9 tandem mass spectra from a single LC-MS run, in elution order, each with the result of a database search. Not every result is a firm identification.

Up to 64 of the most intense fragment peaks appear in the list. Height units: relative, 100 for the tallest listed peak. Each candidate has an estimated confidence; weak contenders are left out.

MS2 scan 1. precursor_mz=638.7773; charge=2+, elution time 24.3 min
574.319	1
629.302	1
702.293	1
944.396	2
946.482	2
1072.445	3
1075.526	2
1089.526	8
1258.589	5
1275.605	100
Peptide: none found

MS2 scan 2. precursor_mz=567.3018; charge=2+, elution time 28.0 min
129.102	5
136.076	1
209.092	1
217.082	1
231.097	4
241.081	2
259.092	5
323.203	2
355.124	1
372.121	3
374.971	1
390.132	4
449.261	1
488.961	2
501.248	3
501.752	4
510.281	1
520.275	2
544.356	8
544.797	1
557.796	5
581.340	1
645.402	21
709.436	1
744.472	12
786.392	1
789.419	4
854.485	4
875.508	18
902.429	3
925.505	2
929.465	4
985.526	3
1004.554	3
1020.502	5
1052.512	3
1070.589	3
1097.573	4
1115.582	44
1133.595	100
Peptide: EEMVTGAKRL
P(correct): 98%
PTMs: none
Error: -1.8 ppm
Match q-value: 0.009
Peak annotations:
129.102	5	n/a
136.076	1	n/a
209.092	1	n/a
217.082	1	n/a
231.097	4	a2
241.081	2	b2-H2O
259.092	5	b2
323.203	2	y6++
355.124	1	n/a
372.121	3	b3-H2O
374.971	1	n/a
390.132	4	b3
449.261	1	n/a
488.961	2	n/a
501.248	3	n/a
501.752	4	b9++
510.281	1	n/a
520.275	2	n/a
544.356	8	y5
544.797	1	n/a
557.796	5	n/a
581.340	1	n/a
645.402	21	y6
709.436	1	n/a
744.472	12	y7
786.392	1	n/a
789.419	4	n/a
854.485	4	n/a
875.508	18	y8
902.429	3	n/a
925.505	2	n/a
929.465	4	n/a
985.526	3	n/a
1004.554	3	y9
1020.502	5	n/a
1052.512	3	n/a
1070.589	3	n/a
1097.573	4	n/a
1115.582	44	n/a
1133.595	100	parent

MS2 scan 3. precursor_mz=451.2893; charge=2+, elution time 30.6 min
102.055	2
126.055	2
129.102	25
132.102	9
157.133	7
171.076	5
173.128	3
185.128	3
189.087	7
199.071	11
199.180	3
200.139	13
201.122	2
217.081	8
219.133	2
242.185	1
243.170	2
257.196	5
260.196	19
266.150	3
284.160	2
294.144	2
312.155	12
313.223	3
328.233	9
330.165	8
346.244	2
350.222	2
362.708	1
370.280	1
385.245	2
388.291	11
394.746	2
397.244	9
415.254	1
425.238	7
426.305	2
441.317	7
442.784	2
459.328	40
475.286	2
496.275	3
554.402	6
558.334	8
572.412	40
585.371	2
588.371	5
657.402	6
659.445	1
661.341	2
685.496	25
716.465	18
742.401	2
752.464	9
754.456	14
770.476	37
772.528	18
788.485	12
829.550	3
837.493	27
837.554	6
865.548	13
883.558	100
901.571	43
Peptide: ESLIAKKI
P(correct): 99%
PTMs: none
Error: -0.4 ppm
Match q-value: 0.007
Peak annotations:
102.055	2	a1
126.055	2	n/a
129.102	25	n/a
132.102	9	y1
157.133	7	n/a
171.076	5	n/a
173.128	3	internal SL-CO
185.128	3	n/a
189.087	7	a2
199.071	11	b2-H2O
199.180	3	n/a
200.139	13	internal AK
201.122	2	internal SL
217.081	8	b2
219.133	2	n/a
242.185	1	y2-H2O
243.170	2	y2-NH3
257.196	5	internal KK
260.196	19	y2
266.150	3	n/a
284.160	2	n/a
294.144	2	n/a
312.155	12	b3-H2O
313.223	3	n/a
328.233	9	internal AKK
330.165	8	b3
346.244	2	n/a
350.222	2	n/a
362.708	1	n/a
370.280	1	y3-H2O
385.245	2	internal SLIA
388.291	11	y3
394.746	2	n/a
397.244	9	n/a
415.254	1	n/a
425.238	7	b4-H2O
426.305	2	n/a
441.317	7	y4-H2O
442.784	2	n/a
459.328	40	y4
475.286	2	n/a
496.275	3	b5-H2O
554.402	6	n/a
558.334	8	n/a
572.412	40	y5
585.371	2	n/a
588.371	5	n/a
657.402	6	n/a
659.445	1	n/a
661.341	2	n/a
685.496	25	y6
716.465	18	n/a
742.401	2	n/a
752.464	9	b7-H2O
754.456	14	n/a
770.476	37	b7
772.528	18	y7
788.485	12	n/a
829.550	3	n/a
837.493	27	n/a
837.554	6	n/a
865.548	13	n/a
883.558	100	n/a
901.571	43	parent
Apparently also in the isolation window: ALKLKQSL, charge 2, m/z 450.80; its peaks: b2 185.13, y2 219.13, b3 313.22, b4 426.31, y4 475.29, b5 554.40, y5 588.37, y6 716.47, y7 829.55

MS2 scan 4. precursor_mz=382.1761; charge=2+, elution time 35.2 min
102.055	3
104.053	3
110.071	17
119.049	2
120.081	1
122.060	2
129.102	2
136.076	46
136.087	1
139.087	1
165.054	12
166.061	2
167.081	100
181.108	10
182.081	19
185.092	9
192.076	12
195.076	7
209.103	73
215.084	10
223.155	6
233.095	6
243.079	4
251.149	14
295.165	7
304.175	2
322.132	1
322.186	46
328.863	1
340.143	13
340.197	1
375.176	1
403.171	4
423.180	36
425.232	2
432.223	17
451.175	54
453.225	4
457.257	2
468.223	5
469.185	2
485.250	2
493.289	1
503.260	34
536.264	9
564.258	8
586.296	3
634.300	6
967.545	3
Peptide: no confident match

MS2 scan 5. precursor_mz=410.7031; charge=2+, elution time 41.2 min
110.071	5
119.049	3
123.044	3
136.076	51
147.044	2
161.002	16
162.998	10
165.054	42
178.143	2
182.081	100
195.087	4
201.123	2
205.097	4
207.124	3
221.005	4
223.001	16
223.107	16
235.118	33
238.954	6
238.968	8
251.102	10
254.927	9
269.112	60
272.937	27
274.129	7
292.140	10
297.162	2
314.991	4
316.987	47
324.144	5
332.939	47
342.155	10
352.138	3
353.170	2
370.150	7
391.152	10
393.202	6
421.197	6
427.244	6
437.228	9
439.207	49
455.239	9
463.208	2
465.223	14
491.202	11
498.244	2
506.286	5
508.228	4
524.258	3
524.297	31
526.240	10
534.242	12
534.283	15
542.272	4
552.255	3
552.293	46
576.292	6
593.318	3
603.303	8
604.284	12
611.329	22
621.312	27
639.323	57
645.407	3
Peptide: no peptide assigned

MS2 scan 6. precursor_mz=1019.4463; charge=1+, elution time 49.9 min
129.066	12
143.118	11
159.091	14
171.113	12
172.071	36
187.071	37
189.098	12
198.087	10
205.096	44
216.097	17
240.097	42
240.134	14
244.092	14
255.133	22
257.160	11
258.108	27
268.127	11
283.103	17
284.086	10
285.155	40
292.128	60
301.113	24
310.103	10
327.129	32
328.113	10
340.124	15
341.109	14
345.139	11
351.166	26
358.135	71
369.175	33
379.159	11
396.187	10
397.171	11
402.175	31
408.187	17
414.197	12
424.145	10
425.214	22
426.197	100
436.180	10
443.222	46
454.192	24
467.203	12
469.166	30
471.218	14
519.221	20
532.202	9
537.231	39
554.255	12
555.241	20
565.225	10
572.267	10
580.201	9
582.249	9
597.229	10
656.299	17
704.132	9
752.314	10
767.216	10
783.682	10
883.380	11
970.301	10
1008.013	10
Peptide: GENGIEQSW
P(correct): 95%
PTMs: none
Error: +3.4 ppm
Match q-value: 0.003
Peak annotations:
129.066	12	n/a
143.118	11	n/a
159.091	14	immonium W
171.113	12	n/a
172.071	36	n/a
187.071	37	b2
189.098	12	n/a
198.087	10	n/a
205.096	44	y1
216.097	17	n/a
240.097	42	n/a
240.134	14	n/a
244.092	14	n/a
255.133	22	n/a
257.160	11	n/a
258.108	27	n/a
268.127	11	n/a
283.103	17	n/a
284.086	10	n/a
285.155	40	internal NGI
292.128	60	y2
301.113	24	b3
310.103	10	n/a
327.129	32	internal EQS-H2O
328.113	10	n/a
340.124	15	b4-H2O
341.109	14	b4-NH3
345.139	11	internal EQS
351.166	26	n/a
358.135	71	b4
369.175	33	n/a
379.159	11	n/a
396.187	10	n/a
397.171	11	n/a
402.175	31	y3-H2O
408.187	17	n/a
414.197	12	internal ENGI
424.145	10	n/a
425.214	22	n/a
426.197	100	n/a
436.180	10	n/a
443.222	46	a5
454.192	24	b5-NH3
467.203	12	n/a
469.166	30	n/a
471.218	14	b5
519.221	20	n/a
532.202	9	y4-NH3
537.231	39	n/a
554.255	12	n/a
555.241	20	n/a
565.225	10	n/a
572.267	10	n/a
580.201	9	n/a
582.249	9	b6-H2O
597.229	10	n/a
656.299	17	n/a
704.132	9	n/a
752.314	10	n/a
767.216	10	n/a
783.682	10	n/a
883.380	11	n/a
970.301	10	n/a
1008.013	10	n/a

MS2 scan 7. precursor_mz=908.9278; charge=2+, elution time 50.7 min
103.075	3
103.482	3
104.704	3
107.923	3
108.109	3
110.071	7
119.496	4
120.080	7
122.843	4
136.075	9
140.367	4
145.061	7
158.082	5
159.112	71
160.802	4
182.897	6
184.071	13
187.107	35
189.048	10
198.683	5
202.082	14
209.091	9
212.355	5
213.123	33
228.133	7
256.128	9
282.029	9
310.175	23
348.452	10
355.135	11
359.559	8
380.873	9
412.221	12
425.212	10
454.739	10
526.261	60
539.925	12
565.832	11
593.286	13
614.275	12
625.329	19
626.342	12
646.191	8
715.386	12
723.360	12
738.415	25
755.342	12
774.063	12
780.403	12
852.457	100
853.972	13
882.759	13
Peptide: no peptide assigned

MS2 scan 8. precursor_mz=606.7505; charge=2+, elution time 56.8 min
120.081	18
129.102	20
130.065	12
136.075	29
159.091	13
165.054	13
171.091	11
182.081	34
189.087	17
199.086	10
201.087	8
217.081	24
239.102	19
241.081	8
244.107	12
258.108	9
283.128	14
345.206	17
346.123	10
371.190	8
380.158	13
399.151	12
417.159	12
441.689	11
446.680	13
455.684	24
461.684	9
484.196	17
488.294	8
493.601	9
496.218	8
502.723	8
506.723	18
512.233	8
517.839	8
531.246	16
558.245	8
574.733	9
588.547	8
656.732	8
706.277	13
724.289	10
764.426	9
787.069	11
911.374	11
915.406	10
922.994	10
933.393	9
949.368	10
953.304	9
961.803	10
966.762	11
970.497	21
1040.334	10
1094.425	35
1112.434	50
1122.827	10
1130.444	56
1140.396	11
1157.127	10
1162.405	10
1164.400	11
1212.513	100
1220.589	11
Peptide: none found

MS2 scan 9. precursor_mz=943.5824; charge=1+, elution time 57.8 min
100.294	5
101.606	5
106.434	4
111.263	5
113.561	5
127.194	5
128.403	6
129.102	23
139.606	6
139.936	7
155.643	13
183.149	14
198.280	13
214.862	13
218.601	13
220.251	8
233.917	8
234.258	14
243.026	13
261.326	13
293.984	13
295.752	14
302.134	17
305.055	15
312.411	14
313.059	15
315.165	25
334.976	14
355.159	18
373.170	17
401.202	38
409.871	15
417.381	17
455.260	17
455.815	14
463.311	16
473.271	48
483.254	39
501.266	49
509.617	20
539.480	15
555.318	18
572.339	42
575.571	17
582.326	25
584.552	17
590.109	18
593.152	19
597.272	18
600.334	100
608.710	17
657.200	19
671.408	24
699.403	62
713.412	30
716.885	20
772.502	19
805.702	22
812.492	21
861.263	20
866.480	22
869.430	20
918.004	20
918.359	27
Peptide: KADSVVVLL
P(correct): 90%
PTMs: none
Error: +0.1 ppm
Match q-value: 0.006
Peak annotations:
100.294	5	n/a
101.606	5	n/a
106.434	4	n/a
111.263	5	n/a
113.561	5	n/a
127.194	5	n/a
128.403	6	n/a
129.102	23	n/a
139.606	6	n/a
139.936	7	n/a
155.643	13	n/a
183.149	14	n/a
198.280	13	n/a
214.862	13	n/a
218.601	13	n/a
220.251	8	n/a
233.917	8	n/a
234.258	14	n/a
243.026	13	n/a
261.326	13	n/a
293.984	13	n/a
295.752	14	n/a
302.134	17	internal DSV
305.055	15	n/a
312.411	14	n/a
313.059	15	n/a
315.165	25	b3
334.976	14	n/a
355.159	18	n/a
373.170	17	internal ADSV
401.202	38	internal DSVV
409.871	15	n/a
417.381	17	n/a
455.260	17	n/a
455.815	14	n/a
463.311	16	n/a
473.271	48	a5
483.254	39	b5-H2O
501.266	49	b5
509.617	20	n/a
539.480	15	n/a
555.318	18	n/a
572.339	42	a6
575.571	17	n/a
582.326	25	b6-H2O
584.552	17	n/a
590.109	18	n/a
593.152	19	n/a
597.272	18	n/a
600.334	100	b6
608.710	17	n/a
657.200	19	n/a
671.408	24	a7
699.403	62	b7
713.412	30	n/a
716.885	20	n/a
772.502	19	n/a
805.702	22	n/a
812.492	21	b8
861.263	20	n/a
866.480	22	n/a
869.430	20	n/a
918.004	20	n/a
918.359	27	n/a

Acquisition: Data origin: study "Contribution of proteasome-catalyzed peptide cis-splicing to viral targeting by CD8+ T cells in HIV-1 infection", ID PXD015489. The analysed material came from Homo sapiens. Recorded for this sample: strain: C8166; material: T cell line cells; treatment: HIV-1 IIIB infection; extract: HLA class I-bound peptides (W6/32 immunoprecipitation). The spectra come from peptides that were not subjected to protease digestion. Analysis was carried out on Orbitrap Fusion Lumos.